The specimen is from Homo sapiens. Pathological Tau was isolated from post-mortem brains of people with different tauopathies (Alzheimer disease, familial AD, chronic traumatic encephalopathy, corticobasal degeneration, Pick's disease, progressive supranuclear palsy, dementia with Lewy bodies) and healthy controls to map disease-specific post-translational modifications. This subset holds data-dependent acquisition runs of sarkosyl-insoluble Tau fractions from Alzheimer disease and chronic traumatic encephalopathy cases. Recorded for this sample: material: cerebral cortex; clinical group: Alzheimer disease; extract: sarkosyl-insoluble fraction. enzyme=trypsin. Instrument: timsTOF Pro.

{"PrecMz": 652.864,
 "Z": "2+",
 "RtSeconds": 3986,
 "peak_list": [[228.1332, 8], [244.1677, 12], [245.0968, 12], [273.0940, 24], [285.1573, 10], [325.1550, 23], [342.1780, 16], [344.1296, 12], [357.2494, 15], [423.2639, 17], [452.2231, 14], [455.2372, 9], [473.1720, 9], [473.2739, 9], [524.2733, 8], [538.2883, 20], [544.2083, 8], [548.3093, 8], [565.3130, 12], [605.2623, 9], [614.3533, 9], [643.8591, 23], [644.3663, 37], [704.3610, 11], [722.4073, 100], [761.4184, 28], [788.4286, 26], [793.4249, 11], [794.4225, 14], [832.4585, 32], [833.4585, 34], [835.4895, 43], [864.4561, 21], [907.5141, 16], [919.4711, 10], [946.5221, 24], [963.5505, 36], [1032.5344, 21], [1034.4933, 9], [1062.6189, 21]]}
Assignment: QNVQIALDYLK
ID confidence: secure
Competing matches: none found
PTMs: none
Chemical formula: C59H97N15O18
Monoisotopic mass: 1303.7136 Da
Cleavages seen: 6 of 10
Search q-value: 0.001
Observed mass: 1303.713 Da
Specificity: one end was not made by the enzyme
Peak assignments: {"y3": 423.2639, "y4": 538.2883, "y6": 722.4073, "y7": 835.4895, "y8": 963.5505, "y9": 1062.6189, "b3": 342.1780, "y8-NH3": 946.5221, "y8-H2O 2+": 473.2739, "b3-NH3": 325.1550, "b4-H2O": 452.2231, "b5-H2O": 565.3130, "b8-H2O": 864.4561, "parent-H2O 2+": 643.8591, "int. VQ": 228.1332}